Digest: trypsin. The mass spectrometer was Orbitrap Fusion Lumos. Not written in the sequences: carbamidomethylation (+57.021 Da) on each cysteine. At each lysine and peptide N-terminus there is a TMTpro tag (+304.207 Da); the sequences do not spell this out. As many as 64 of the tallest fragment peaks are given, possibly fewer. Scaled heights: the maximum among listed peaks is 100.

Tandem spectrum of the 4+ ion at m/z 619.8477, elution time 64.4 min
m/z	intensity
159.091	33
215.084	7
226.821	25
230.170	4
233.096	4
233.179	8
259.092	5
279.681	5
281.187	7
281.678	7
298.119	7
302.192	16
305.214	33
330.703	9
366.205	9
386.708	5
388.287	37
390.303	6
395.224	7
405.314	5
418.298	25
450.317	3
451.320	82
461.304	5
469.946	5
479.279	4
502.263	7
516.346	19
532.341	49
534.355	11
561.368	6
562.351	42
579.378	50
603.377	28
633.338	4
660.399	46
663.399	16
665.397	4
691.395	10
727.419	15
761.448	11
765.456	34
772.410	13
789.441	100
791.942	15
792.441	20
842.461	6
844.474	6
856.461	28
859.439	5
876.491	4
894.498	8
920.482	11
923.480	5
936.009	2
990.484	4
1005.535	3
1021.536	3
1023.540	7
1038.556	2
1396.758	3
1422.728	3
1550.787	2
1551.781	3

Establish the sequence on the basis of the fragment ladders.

Neutral precursor mass: 2475.362 Da, from m/z 619.8477 at charge 4+.

Take water plus a proton (19.018) as the start and read the y series from the C-terminus:
y1 451.320: +432.302 = K(+304.21)
y2 579.378: +128.058 = Q
y3 765.456: +186.078 = W
y4 894.498: +129.042 = E
y5 1023.540: +129.042 = E
Intact peptide (MH+) less the final y ion: 1452.83 = a gap (residues unknown)

Here is the b series, read from the N-terminus and starting from a proton (1.007):
b1 418.298: +417.291 = L/I with the terminal +304.21
b2 532.341: +114.043 = N
b3 603.377: +71.036 = A
b4 660.399: +57.022 = G
b5 789.441: +129.042 = E
b6 920.482: +131.041 = M
b7 1021.536: +101.054 = T

The complement of y 1023.540 lies 432.30 from b 1021.536: K(+304.21)

Assigned peptide INAGEMTKEEWQK, theoretical mass 2475.361 Da. The mass differences alone cannot distinguish L from I.

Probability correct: 0.99
Peak assignments: 159.09: imm. W, 215.08: internal MT-H2O, 233.10: internal MT, 259.09: internal EE, 281.68: y(2)-NH3²⁺, 305.21: whole tag, 390.30: a(1), 418.30: b(1), 451.32: y(1), 516.35: internal TK-H2O, 532.34: b(2), 534.36: internal TK, 561.37: y(2)-H2O, 562.35: y(2)-NH3, 579.38: y(2), 603.38: b(3), 660.40: b(4), 663.40: internal TKE, 665.40: internal MTK, 691.40: internal KEE, 727.42: b(8)²⁺, 761.45: a(5), 765.46: y(3), 772.41: b(5)-NH3, 789.44: b(5), 791.94: b(9)²⁺, 792.44: internal TKEE, 844.47: y(8)²⁺, 856.46: b(10)²⁺, 876.49: y(4)-H2O, 894.50: y(4), 920.48: b(6), 1005.54: y(5)-H2O, 1021.54: b(7), 1023.54: y(5)